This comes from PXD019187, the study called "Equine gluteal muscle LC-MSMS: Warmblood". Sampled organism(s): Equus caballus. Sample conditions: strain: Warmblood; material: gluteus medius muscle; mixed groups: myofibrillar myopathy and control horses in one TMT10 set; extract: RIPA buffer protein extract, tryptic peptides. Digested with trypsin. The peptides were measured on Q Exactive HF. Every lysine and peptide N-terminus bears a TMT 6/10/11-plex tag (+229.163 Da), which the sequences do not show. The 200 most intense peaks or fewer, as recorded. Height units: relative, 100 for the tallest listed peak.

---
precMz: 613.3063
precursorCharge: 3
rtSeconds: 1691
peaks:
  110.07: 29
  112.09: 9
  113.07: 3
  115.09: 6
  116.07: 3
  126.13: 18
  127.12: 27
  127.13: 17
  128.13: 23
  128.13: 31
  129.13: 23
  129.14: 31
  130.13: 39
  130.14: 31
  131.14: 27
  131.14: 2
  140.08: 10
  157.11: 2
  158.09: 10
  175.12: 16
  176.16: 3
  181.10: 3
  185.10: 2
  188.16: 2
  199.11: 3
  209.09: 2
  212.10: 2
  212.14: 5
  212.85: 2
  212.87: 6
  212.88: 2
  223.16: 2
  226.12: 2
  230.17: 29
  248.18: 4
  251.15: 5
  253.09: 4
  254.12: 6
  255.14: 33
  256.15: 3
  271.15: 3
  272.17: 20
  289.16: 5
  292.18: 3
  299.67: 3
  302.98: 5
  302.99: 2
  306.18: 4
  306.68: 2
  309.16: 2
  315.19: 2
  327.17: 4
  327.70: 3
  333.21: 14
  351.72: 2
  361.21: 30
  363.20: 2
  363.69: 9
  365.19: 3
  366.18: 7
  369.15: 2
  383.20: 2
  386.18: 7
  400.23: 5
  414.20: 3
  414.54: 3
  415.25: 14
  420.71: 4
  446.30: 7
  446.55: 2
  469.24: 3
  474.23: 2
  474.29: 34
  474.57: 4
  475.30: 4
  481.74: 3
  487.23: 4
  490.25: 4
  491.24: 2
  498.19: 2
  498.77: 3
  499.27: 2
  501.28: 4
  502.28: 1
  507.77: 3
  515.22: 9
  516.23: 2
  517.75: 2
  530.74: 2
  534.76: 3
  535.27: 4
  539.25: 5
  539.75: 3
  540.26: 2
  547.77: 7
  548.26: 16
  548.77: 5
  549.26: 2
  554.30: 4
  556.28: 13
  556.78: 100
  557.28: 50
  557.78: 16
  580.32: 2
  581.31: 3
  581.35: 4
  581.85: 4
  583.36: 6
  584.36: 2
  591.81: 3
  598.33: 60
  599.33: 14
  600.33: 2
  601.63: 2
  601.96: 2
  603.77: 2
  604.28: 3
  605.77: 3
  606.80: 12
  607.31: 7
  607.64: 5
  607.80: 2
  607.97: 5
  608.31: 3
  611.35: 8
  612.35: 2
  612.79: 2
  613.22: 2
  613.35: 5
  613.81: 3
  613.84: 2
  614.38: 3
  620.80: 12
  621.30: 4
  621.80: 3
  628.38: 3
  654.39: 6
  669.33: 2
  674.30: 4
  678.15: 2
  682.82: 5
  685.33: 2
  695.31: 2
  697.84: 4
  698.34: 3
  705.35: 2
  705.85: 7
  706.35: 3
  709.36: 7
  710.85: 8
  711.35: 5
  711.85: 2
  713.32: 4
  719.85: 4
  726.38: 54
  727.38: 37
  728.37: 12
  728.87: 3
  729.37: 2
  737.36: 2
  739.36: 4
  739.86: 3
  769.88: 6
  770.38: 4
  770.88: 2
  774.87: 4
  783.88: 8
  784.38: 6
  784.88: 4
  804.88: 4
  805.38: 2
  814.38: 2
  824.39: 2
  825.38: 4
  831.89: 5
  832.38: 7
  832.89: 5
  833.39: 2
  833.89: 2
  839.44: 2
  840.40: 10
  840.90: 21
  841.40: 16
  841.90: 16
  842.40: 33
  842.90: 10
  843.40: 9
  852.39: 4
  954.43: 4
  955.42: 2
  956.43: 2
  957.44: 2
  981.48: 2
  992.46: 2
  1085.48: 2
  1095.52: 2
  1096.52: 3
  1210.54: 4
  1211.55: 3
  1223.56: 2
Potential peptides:
1. MLHDNRDEPTQPR, firm
Modified residues: only the fixed ones
Share of listed intensity explained: 75%
Backbone bonds with an ion: 12 of 12
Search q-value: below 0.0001
Protein's organism: Equus caballus
Identified fragments: 110.07 immonium H | 112.09 immonium R-17 | 126.13 reporter | 127.12 reporter | 127.13 reporter | 128.13 reporter | 128.13 reporter | 129.13 reporter | 129.14 reporter | 130.13 reporter | 130.14 reporter | 131.14 reporter | 131.14 reporter | 157.11 y1-18 | 158.09 y1-17 | 175.12 y1 | 181.10 PT-18 internal | 199.11 PT internal | 223.16 LH-28 internal | 226.12 QP internal | 230.17 whole tag | 251.15 LH internal | 253.09 HD internal | 255.14 y2-17 | 256.15 y2-17 isotope | 271.15 NR internal | 272.17 y2 | 299.67 y5^2 | 306.18 b3^2 | 306.68 b3^2 isotope | 309.16 PTQ-18 internal | 327.17 PTQ internal | 333.21 a1 | 361.21 b1 | 363.69 b4^2 | 366.18 LHD internal | 383.20 y3-17 | 386.18 DNR internal | 400.23 y3 | 420.71 b5^2 | 446.30 a2 | 474.29 b2 | 475.30 b2 isotope | 490.25 b6-17^2 | 491.24 y8-17^2 | 498.77 b6^2 | 499.27 b6^2 isotope | 501.28 y4 | 502.28 y4 isotope | 515.22 NRDE internal | 516.23 NRDE internal isotope | 547.77 b7-17^2 | 548.26 y9-17^2 | 548.77 y9-17^2 isotope | 549.26 y9-17^2 2nd isotope | 556.28 b7^2 | 556.78 y9^2 | 557.28 y9^2 isotope | 557.78 y9^2 2nd isotope | 580.32 y5-18 | 581.31 y5-17 | 583.36 a3 | 584.36 a3 isotope | 598.33 y5 | 599.33 y5 isotope | 600.33 y5 2nd isotope | 605.77 y10-17^2 | 611.35 b3 | 612.35 b3 isotope | 620.80 b8^2 | 621.30 b8^2 isotope | 621.80 b8^2 2nd isotope | 669.33 b9^2 | 674.30 y11-17^2 | 682.82 y11^2 | 709.36 y6-18 | 710.85 b10-18^2 | 711.35 b10-18^2 isotope | 711.85 b10-18^2 2nd isotope | 719.85 b10^2 | 726.38 b4 | 727.38 b4 isotope | 728.37 b4 2nd isotope | 729.37 b4 3rd isotope | 739.36 y12^2 | 739.86 y12^2 isotope | 774.87 b11-18^2 | 783.88 b11^2 | 784.38 b11^2 isotope | 784.88 b11^2 2nd isotope | 824.39 y7-18 | 825.38 y7-17 | 842.40 y7 | 843.40 y7 isotope | 981.48 y8-17 | 1095.52 y9-17 | 1210.54 y10-17 | 1211.55 y10-17 isotope | 1223.56 b8-17